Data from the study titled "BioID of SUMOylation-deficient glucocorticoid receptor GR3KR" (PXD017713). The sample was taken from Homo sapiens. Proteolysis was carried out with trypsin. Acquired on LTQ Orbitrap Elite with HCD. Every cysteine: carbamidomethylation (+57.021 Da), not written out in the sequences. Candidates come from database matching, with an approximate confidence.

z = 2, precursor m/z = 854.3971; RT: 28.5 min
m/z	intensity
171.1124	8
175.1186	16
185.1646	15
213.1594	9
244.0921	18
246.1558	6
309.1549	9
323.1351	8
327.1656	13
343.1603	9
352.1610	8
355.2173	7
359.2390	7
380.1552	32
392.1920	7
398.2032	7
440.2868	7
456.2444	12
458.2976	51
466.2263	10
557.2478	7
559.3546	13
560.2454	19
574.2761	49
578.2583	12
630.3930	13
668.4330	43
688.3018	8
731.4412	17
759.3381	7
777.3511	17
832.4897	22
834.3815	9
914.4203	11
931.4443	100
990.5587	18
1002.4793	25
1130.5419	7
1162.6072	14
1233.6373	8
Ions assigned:
175.12  y(1) +R
574.28  y(5)
931.44  y(8) +PPY
466.23  y(8)++
1002.48  y(9) +A
1130.54  y(10) +Q
323.14  b(4)
380.16  b(5) +G
578.26  b(7) +PT
777.35  b(9) +QA
557.25  y(5)-NH3
914.42  y(8)-NH3
560.25  b(7)-H2O
688.30  b(8)-H2O
759.34  b(9)-H2O
352.16  a(5)
309.15  int(PGGP)
327.17  int(PTQ)
398.20  int(PTQA)
Assignment: [Gln->pyro-Glu]-QGPGGPTQAPPYPGMNR (confidence 99%)
Calculated mass: 1706.7835 Da
Error: -2.2 ppm
Explained intensity: 54%
Bond coverage: 7 of 16
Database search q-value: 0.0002
Source protein: AT-rich interactive domain-containing protein 1B (ARID1B, Q8NFD5)
Residues: 1549-1565
Organism: Homo sapiens
Order not fixed by the main ion series: Q1-G4, P6-T7, P10-Y12, P13-N16